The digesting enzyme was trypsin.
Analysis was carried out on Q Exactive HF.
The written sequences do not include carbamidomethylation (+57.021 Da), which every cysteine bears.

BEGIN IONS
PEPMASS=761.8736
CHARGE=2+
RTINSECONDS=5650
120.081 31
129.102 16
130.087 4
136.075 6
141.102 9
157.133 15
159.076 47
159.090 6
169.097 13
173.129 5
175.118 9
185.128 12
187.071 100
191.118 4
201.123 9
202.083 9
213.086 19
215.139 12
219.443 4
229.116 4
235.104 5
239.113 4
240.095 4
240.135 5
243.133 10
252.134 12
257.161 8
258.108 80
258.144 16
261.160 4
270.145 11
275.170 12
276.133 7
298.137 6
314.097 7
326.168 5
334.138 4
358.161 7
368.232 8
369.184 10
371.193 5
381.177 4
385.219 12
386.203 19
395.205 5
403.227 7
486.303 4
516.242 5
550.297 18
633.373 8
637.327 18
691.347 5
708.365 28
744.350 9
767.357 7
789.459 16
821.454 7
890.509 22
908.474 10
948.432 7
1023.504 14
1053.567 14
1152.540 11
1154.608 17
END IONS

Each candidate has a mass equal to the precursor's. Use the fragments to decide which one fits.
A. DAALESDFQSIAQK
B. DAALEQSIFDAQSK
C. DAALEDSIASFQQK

Which one? C, DAALEDSIASFQQK.

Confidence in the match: very strong, 99%
Ion assignments:
275.170 → y2
403.227 → y3
550.297 → y4
637.327 → y5
708.365 → y6
821.454 → y7
908.474 → y8
1023.504 → y9
1152.540 → y10
187.071 → b2
258.108 → b3
371.193 → b4
129.102 → y1-H2O
130.087 → y1-NH3
257.161 → y2-H2O
258.144 → y2-NH3
385.219 → y3-H2O
386.203 → y3-NH3
691.347 → y6-NH3
240.095 → b3-H2O
159.076 → a2
157.133 → internal-AL-CO
173.129 → internal-SI-CO
185.128 → internal-AL
201.123 → internal-SI
215.139 → internal-LE-CO
243.133 → internal-LE
276.133 → internal-FQ
358.161 → internal-LED
120.081 → imm(F)
Likely also present: SNPATYTGVFTPIR/2 at m/z 762.40, with y1 175.118, b2 202.083, y4 486.303, y5 633.373, y7 789.459, y8 890.509, y9 1053.567